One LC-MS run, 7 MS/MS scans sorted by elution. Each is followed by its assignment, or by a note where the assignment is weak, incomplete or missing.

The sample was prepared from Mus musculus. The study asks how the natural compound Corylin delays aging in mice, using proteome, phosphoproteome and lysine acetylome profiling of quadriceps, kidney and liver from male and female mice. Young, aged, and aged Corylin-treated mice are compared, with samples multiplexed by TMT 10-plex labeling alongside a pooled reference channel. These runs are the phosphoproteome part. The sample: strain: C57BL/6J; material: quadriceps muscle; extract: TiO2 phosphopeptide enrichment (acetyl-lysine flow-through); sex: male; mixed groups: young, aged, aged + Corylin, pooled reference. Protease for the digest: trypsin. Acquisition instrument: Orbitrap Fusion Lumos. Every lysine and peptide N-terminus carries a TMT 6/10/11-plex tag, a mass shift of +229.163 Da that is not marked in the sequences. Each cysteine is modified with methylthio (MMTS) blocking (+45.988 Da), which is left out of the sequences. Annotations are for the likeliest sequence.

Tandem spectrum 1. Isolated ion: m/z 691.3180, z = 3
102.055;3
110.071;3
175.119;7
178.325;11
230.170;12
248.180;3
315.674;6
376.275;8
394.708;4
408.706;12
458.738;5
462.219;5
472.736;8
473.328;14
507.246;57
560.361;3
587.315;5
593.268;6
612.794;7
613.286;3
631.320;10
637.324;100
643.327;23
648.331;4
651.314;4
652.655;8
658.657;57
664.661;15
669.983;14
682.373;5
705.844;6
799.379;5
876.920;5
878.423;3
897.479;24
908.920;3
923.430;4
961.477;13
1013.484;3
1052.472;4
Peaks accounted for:
102.055  Imm-E
175.119  y1
230.170  whole tag
315.674  b3++
408.706  b5++
472.736  b6++
507.246  b7-H3PO4++
587.315  y5-CH4SO
612.794  b9-H3PO4++
651.314  y5
658.657  precursor-H3PO4+++
669.983  precursor-CH4SO+++
705.844  b11-H3PO4++
799.379  b5-NH3
897.479  y8-CH4SO
961.477  y8
1013.484  b7-H3PO4
Candidate peptides:
#1 ERDGEQS(ph)PNVSLM(ox)Q(deam)R	probable

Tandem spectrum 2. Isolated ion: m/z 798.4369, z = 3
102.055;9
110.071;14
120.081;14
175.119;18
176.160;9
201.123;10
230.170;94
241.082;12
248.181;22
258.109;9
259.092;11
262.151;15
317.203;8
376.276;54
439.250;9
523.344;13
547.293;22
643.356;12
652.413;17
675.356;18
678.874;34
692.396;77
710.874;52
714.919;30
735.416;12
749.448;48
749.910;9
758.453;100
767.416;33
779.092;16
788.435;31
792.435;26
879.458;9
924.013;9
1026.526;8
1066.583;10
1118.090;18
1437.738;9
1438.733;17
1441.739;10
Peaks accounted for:
102.055  Imm-E
175.119  y1
230.170  whole tag
262.151  y2
317.203  b1
439.250  y5++
675.356  y9++
710.874  y10++
792.435  precursor-H2O+++
1066.583  b15++
Candidate peptides:
#1 SVMLQ(deam)IAATELEKEESR	uncertain
#2 SVMLQIAATELEKEESR picked at isotope +1	outside chance
Deamidation and a 13C precursor both add about 1 Da.

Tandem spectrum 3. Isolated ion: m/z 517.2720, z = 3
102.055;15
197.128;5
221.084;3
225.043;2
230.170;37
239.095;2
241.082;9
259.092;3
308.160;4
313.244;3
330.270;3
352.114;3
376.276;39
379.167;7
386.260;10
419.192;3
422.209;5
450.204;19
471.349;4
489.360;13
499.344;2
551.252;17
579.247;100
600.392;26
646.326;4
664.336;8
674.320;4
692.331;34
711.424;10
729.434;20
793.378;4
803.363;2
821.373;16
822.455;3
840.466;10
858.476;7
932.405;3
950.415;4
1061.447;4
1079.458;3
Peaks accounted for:
102.055  Imm-E
230.170  whole tag
241.082  internal-EE(-h2o)
259.092  internal-EE
376.276  y1
379.167  b1
422.209  a2
450.204  b2
471.349  y2-H2O
489.360  y2
551.252  a3
579.247  b3
600.392  y3
664.336  a4
674.320  b4-H2O
692.331  b4
711.424  y4-H2O
729.434  y4
793.378  a5
803.363  b5-H2O
821.373  b5
840.466  y5-H2O
858.476  y5
932.405  b6-H2O
950.415  b6
1061.447  b7
Candidate peptides:
#1 CAELEEE(-h2o)LK	probable

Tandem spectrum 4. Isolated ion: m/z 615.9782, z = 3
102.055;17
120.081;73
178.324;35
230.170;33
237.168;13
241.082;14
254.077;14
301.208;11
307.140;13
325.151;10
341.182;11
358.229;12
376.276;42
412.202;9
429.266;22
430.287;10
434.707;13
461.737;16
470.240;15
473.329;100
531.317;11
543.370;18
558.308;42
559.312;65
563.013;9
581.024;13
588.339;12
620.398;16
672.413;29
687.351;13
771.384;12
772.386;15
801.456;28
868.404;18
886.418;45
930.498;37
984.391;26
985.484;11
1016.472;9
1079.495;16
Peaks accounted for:
102.055  Imm-E
120.081  Imm-F
230.170  whole tag
237.168  y2++
376.276  y1
430.287  b2
473.329  y2
543.370  b3
620.398  y3
672.413  b4
801.456  b5
930.498  b6
1079.495  b7
Candidate peptides:
#1 SILEEECM(ox)FPK	secure

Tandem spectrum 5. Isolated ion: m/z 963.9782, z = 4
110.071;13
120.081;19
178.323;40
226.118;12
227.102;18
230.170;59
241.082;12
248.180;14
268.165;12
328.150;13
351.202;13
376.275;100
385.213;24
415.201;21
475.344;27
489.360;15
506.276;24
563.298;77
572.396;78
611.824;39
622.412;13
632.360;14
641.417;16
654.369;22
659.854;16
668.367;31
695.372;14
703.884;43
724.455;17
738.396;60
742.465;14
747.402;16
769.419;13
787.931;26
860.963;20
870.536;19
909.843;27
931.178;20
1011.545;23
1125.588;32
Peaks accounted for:
110.071  Imm-H
120.081  Imm-F
226.118  internal-QP
230.170  whole tag
268.165  internal-PGL
376.275  y1
385.213  b5++
415.201  internal-PGLM(ox)
475.344  y2
506.276  b7++
563.298  b8++
572.396  y3
611.824  b9++
632.360  b4
641.417  y4-H3PO4
659.854  b10-NH3++
668.367  b10++
695.372  b11-NH3++
703.884  b11++
738.396  b12-H2O++
742.465  y5-H3PO4
747.402  b12++
769.419  b5
787.931  b13-H2O++
860.963  b14++
1011.545  b7
1125.588  b8
Candidate peptides:
#1 AFPSHLENPLASVQPGLM(ox)SCPQTLSNTS(ph)PVK picked at isotope +2	probable

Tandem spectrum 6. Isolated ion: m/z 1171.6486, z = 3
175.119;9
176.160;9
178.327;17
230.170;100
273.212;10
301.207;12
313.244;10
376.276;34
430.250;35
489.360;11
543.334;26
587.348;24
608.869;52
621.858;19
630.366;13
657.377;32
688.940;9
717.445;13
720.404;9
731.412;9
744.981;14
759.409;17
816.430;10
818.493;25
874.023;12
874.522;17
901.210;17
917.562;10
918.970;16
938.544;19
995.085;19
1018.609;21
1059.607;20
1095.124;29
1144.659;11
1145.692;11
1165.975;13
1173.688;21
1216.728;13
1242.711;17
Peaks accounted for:
230.170  whole tag
273.212  a1
301.207  b1
376.276  y1
430.250  b2
489.360  y2
543.334  b3
587.348  b7++
630.366  b4
717.445  y4
731.412  a5
744.981  y9++
759.409  b5
816.430  b6
818.493  y5
874.023  y11++
874.522  y11++ isotope
917.562  y6
938.544  y12++
995.085  y13++
1018.609  y7
1059.607  y14++
1095.124  y15++
1145.692  a7
1173.688  b7
Candidate peptides:
#1 AELSEGKCAELEEELKTVTNNLK picked at isotope +2	secure

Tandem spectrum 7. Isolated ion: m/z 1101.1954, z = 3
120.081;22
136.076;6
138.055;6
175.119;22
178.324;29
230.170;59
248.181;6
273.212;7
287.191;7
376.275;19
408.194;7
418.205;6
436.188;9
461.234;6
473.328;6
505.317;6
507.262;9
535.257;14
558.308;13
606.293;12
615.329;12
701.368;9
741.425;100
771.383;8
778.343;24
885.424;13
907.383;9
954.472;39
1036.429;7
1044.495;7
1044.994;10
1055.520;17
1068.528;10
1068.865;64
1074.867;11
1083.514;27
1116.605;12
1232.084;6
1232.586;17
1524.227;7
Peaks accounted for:
120.081  Imm-F
136.076  Imm-Y
175.119  y1
230.170  whole tag
287.191  b1
408.194  a2
418.205  y3
436.188  b2
507.262  a3
535.257  b3
606.293  b4
741.425  y6
778.343  b6
907.383  b7
1036.429  b8
1044.495  b15-H3PO4++
1044.994  b15-H3PO4++ isotope
1068.528  precursor-H3PO4+++
1116.605  y9
1232.084  b18-H3PO4++
1232.586  b18-H3PO4++ isotope
Candidate peptides:
#1 GCVAGDEES(ph)YTVFKDLFDPIIQDR	favoured
#2 GCVAGDEESYT(ph)VFKDLFDPIIQDR	outside chance
Too few site-determining ions to place the modification firmly.